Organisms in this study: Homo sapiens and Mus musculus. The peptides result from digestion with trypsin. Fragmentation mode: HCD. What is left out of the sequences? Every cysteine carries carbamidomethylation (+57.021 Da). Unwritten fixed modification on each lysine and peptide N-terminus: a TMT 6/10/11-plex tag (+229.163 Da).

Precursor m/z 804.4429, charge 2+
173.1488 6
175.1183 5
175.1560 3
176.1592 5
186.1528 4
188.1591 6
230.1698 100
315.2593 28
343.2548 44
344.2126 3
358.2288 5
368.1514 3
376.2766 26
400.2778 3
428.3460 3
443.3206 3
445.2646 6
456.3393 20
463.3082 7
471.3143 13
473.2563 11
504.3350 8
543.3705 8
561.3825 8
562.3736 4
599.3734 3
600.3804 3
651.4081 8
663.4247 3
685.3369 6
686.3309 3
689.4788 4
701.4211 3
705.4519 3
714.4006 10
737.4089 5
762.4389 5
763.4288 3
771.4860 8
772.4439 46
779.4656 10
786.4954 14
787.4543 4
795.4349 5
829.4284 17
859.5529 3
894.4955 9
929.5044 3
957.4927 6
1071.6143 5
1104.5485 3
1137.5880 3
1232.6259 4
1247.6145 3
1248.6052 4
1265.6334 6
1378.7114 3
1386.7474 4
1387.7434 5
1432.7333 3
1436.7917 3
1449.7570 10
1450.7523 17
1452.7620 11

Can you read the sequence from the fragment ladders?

Precursor: m/z 804.4429; charge: 2+; neutral mass: 1606.871 Da.

y series from the C-terminal end, starting value H2O + H+ (19.018):
y1 376.2766: +357.2588 = K(+229.16)
y2 504.3350: +128.0584 = Q
y3 651.4081: +147.0731 = F
y4 779.4656: +128.0575 = Q
y5 894.4955: +115.0299 = D
y7 1137.5880: +243.0925 = possibly D + Q, or E + N, or G + W (order not shown)
y8 1265.6334: +128.0454 = Q
Whole peptide (MH+) minus the last y ion: 342.25 = L/I with the terminal +229.16

In the b series, reading runs from the N-terminus and begins at a proton (1.007):
b1 343.2548: +342.2475 = L/I with the terminal +229.16
b2 471.3143: +128.0595 = Q
b3 599.3734: +128.0591 = Q
b4 714.4006: +115.0272 = D
b5 829.4284: +115.0278 = D
b6 957.4927: +128.0643 = Q
b7 1104.5485: +147.0558 = F
b8 1232.6259: +128.0774 = Q
From: last b ion; to: whole peptide (MH+ - H2O); difference: 357.24 = K(+229.16)

The assignment is IQQDDQFQK, and calculation gives its mass as 1606.872 Da. Telling L from I takes more than these masses.

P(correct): 0.99
Peaks accounted for:
230.17	whole tag
315.26	a1
343.25	b1
376.28	y1
443.32	a2
471.31	b2
504.34	y2
599.37	b3
651.41	y3
714.40	b4
762.44	y4-NH3
779.47	y4
795.43	p-H2O++
829.43	b5
894.50	y5
957.49	b6
1104.55	b7
1137.59	y7
1232.63	b8
1247.61	y8-H2O
1248.61	y8-NH3
1265.63	y8